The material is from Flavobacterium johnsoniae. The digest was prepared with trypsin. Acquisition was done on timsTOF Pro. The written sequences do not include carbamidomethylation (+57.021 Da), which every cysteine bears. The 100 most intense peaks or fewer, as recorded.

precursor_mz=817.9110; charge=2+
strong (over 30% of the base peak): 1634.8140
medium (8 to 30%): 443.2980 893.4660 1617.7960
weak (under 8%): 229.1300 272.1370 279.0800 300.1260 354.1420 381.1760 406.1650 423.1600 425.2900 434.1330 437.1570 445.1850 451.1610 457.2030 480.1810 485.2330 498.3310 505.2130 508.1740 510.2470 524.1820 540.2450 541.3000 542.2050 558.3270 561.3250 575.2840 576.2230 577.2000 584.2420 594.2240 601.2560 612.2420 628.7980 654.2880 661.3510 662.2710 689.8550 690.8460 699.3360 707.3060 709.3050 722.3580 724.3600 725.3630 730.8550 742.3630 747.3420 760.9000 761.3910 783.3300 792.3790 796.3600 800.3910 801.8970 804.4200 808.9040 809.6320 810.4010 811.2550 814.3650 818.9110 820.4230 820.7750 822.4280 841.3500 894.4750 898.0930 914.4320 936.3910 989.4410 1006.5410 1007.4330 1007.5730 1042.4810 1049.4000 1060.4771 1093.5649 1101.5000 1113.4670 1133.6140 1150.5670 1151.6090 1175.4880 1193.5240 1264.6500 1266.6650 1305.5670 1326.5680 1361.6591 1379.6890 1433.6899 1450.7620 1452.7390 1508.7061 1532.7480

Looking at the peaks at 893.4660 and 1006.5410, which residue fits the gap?
Observed difference: 113.0750. Matching residue: leucine or isoleucine (L/I). Residue mass: 113.0841.

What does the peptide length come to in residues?
It contains 16 residues.

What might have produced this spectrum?
NAANNGSIATYDPAKK
Posterior probability: 99%
Other contenders: none found

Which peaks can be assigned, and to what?
ion	m/z
a3	229.1300
b4-NH3	354.1420
y4-H2O	425.2900
y4	443.2980
y5-NH3	541.3000
y5	558.3270
b7-NH3	612.2420
y13²⁺	689.8550
y15²⁺	760.9000
b9-NH3	796.3600
y7-H2O	804.4200
precursor-H2O²⁺	808.9040
y7	822.4280
y8	893.4660
y8 M+1	894.4750
b10	914.4320
y9	1006.5410
b11-NH3	1060.4771
b12-NH3	1175.4880
y12	1264.6500
y13-NH3	1361.6591
precursor	1634.8140

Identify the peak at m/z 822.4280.
That peak, m/z 822.4280, is y7: the last 7 residues (TYDPAKK), charge 1+.

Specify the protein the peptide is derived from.
TonB-dependent receptor (BKM63_19530, A0A1J7BN65), residues 465 to 480 (shared; other genes: 1).

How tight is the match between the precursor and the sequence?
Compared with the calculated m/z (817.9103), the error amounts to +0.9 ppm.

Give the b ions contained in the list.
b10.